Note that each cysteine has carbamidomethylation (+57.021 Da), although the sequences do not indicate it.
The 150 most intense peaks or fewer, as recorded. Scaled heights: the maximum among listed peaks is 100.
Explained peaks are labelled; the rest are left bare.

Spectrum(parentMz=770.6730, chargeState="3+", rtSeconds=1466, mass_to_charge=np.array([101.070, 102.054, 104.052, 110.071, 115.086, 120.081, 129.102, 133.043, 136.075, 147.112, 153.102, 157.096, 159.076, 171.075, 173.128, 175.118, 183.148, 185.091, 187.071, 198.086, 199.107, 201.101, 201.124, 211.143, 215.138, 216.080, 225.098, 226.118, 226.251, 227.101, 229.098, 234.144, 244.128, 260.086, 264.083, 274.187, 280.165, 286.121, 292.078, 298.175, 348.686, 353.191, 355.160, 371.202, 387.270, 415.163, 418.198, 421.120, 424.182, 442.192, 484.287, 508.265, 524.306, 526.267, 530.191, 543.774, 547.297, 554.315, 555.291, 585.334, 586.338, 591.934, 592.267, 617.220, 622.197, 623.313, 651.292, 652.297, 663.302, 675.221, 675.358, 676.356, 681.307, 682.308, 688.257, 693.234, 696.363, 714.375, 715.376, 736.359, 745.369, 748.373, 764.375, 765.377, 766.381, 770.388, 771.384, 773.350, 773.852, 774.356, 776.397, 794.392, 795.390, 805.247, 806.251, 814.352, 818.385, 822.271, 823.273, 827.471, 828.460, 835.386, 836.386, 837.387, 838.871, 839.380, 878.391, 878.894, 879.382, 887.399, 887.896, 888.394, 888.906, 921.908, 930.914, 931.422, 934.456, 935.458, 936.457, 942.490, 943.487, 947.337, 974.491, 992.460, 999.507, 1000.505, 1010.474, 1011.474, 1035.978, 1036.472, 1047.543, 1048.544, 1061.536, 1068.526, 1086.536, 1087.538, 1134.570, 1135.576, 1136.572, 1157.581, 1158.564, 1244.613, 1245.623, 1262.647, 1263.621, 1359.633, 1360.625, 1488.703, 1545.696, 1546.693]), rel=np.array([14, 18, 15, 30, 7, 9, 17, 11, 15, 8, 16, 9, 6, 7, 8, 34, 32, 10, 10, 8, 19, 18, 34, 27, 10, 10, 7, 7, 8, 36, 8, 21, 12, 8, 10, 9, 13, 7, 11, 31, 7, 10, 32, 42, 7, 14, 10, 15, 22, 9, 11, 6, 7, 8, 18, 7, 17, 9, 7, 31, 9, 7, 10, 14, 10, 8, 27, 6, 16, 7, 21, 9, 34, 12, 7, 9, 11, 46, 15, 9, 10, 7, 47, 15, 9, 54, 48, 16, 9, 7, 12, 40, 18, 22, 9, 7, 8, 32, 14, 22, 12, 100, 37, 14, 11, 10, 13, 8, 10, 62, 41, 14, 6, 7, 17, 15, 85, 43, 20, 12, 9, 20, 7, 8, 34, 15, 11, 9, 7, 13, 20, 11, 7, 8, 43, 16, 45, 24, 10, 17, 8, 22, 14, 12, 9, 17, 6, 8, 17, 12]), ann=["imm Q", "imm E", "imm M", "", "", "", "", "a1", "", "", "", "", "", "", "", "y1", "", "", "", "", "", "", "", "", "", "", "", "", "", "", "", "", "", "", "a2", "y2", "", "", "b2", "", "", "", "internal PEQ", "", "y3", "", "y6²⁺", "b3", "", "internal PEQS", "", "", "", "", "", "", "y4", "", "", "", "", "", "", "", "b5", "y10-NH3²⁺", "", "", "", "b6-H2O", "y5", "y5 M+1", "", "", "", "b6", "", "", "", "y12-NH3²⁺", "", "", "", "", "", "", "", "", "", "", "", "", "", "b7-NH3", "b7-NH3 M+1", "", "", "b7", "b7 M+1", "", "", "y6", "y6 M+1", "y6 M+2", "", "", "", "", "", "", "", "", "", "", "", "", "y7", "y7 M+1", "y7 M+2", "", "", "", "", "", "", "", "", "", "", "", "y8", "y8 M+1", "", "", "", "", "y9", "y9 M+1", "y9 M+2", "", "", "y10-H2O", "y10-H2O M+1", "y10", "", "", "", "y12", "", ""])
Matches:
1. CMENSAEPEQSLVCQCLVR: confident
Modified residues: only the fixed ones
Molecular formula: C91H152N28O34S4
Calculated mass: 2308.9909 Da
Precursor error: +2.7 ppm
Intensity explained: 32%
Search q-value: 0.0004
Order not fixed by the main ion series: C1-M2, N4-S5, P8-E9

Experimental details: The digesting enzyme was trypsin. The instrument in this experiment was Orbitrap Exploris 480.